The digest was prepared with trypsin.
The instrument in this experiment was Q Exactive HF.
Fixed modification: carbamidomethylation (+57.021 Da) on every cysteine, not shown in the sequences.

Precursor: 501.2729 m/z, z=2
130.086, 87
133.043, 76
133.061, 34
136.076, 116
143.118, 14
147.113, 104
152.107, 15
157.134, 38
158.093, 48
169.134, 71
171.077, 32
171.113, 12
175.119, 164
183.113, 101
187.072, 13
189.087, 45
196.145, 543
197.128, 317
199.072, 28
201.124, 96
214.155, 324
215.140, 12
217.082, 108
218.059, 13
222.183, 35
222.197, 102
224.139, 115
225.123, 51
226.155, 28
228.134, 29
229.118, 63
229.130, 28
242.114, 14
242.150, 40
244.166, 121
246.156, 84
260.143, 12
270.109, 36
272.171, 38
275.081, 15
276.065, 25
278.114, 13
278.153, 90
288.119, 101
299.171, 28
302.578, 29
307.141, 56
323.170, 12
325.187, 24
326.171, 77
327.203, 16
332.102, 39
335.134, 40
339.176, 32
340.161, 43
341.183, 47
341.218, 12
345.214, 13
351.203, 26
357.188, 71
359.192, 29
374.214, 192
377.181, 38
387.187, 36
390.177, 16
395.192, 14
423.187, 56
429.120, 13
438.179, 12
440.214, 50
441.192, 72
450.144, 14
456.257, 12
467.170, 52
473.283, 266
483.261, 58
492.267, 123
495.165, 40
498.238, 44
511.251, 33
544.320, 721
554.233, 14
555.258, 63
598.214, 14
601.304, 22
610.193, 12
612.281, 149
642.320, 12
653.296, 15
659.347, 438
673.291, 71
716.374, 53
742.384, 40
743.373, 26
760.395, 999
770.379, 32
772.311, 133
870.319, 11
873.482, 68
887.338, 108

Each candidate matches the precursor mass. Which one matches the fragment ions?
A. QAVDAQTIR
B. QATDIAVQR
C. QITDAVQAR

Option C: QITDAVQAR. Matches among the b and y ions: 3 for A, 4 for B and 9 for C.

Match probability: 99%
Interpreted peaks:
  143.118 internal AV-CO
  158.093 y1-NH3
  171.113 internal AV
  175.119 y1
  187.072 internal DA
  189.087 internal TD-CO
  197.128 internal IT-H2O
  199.072 internal TD-H2O
  214.155 a2
  215.140 internal IT
  217.082 internal TD
  224.139 b2-H2O
  225.123 b2-NH3
  228.134 internal VQ
  229.130 y2-NH3
  242.150 b2
  246.156 y2
  270.109 internal TDA-H2O
  288.119 internal TDA
  299.171 internal AVQ
  325.187 b3-H2O
  326.171 b3-NH3
  357.188 y3-NH3
  374.214 y3
  387.187 internal TDAV
  440.214 b4-H2O
  456.257 y4-NH3
  473.283 y4
  492.267 parent-H2O++
  511.251 b5-H2O
  544.320 y5
  642.320 y6-NH3
  659.347 y6
  742.384 y7-H2O
  743.373 y7-NH3
  760.395 y7
  873.482 y8
Probably mixed in: LDCGGGYMK (2+, m/z 500.72): y1 147.113, b2 229.118, y2 278.153, y4 498.238, y5 555.258, y6 612.281, y7 772.311, y8 887.338